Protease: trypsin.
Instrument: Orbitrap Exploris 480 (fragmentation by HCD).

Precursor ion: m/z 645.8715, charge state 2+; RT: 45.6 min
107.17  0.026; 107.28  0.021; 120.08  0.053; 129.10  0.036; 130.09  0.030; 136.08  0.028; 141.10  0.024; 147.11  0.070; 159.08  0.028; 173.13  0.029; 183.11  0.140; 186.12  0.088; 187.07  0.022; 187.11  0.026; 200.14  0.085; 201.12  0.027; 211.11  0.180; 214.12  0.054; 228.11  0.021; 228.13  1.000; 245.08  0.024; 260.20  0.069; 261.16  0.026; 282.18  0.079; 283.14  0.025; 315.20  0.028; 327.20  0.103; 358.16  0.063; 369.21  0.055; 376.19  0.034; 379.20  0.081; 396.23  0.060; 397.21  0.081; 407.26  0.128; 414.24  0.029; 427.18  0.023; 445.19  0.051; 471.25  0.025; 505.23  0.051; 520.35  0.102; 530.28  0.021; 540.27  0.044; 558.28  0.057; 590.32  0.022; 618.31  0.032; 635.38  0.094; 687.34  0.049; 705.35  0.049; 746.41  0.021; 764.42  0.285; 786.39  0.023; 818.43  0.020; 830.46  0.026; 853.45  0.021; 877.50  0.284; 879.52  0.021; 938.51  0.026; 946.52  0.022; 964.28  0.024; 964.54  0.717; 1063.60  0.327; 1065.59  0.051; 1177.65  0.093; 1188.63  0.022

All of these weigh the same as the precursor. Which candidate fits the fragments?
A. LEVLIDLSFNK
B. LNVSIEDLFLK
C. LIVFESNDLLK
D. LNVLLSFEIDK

B

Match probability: 99%
Peaks accounted for:
imm. F 120.08
y1-H2O 129.10
y1-NH3 130.09
y1 147.11
internal-SI-CO 173.13
internal-SI-H2O 183.11
internal-NV-CO 186.12
internal-VS 187.11
a2 200.14
internal-SI 201.12
b2-NH3 211.11
internal-NV 214.12
b2 228.13
internal-ED 245.08
y2 260.20
internal-LF 261.16
b3 327.20
internal-IED 358.16
internal-DLF 376.19
b4-H2O 396.23
b4-NH3 397.21
y3 407.26
b4 414.24
internal-SIED 445.19
internal-IEDL 471.25
internal-EDLF 505.23
y4 520.35
y5 635.38
y6-H2O 746.41
y6 764.42
y7 877.50
y8-H2O 946.52
y8 964.54
y9 1063.60
y10 1177.65